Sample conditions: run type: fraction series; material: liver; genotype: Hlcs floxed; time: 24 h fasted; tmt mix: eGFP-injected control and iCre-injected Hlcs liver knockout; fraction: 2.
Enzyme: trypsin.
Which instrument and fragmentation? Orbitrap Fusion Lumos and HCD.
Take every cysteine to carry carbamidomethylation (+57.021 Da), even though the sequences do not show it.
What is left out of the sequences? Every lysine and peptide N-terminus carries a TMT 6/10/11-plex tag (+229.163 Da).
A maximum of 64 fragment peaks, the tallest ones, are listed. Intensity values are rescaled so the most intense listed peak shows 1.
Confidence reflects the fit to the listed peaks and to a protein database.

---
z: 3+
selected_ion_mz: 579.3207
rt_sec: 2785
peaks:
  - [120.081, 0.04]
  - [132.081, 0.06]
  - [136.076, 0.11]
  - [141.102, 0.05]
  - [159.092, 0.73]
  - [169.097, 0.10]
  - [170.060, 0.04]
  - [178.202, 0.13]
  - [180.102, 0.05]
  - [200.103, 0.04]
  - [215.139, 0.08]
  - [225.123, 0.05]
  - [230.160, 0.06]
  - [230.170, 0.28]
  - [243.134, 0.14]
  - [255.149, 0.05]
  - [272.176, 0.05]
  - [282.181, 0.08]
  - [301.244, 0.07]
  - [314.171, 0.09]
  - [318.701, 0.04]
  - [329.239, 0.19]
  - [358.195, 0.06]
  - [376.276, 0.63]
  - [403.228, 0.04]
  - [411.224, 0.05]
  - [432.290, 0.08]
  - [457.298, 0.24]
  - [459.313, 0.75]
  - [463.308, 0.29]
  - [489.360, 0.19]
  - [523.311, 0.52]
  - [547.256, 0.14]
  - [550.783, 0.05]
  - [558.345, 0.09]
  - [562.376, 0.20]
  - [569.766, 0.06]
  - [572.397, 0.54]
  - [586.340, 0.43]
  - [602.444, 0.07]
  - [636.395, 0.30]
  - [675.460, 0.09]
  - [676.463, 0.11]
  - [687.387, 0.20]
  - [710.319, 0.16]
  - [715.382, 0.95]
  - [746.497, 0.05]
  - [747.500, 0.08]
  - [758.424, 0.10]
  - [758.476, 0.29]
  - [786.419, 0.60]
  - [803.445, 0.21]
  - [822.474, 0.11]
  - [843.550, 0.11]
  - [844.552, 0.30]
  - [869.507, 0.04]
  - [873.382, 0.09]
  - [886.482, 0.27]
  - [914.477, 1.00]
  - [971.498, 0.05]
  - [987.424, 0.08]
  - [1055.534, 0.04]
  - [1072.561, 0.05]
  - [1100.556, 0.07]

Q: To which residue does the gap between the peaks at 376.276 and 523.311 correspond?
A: The distance between the peaks is 147.035, which fits the residue mass of methionine (M) with oxidation, 147.035.

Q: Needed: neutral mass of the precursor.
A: Mass (neutral) 1734.940 Da, computed as (m/z − 1.00728) × 3.

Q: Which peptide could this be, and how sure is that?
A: VQEEAQWLM[+15.9949]K - 99%

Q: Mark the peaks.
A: {"376.276": "y1 +K", "523.311": "y2 +M[+15.9949]", "636.395": "y3 +L", "318.701": "y3++", "822.474": "y4 +W", "329.239": "b1 +V", "457.298": "b2 +Q", "586.340": "b3 +E", "715.382": "b4 +E", "786.419": "b5 +A", "914.477": "b6 +Q", "1100.556": "b7 +W", "459.313": "y2-CH4SO", "572.397": "y3-CH4SO", "758.476": "y4-CH4SO", "403.228": "y4-NH3++", "301.244": "a1", "558.345": "a3", "687.387": "a4", "758.424": "a5", "886.482": "a6", "1072.561": "a7", "200.103": "internal AQ", "159.092": "imm W", "230.170": "intact tag"}

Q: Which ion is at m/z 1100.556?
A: The ion observed at m/z 1100.556 is b7. It represents the first 7 residues (VQEEAQW), charge 1+.

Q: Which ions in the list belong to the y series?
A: y1, y2, y3 and y4.

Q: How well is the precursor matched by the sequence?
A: From the calculated m/z, 579.3200, an error of +1.3 ppm follows.

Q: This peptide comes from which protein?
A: Cytochrome P450 2C40 (Cyp2c40, P56657), residues 145 to 154; the same sequence is also encoded elsewhere (other genes: 3).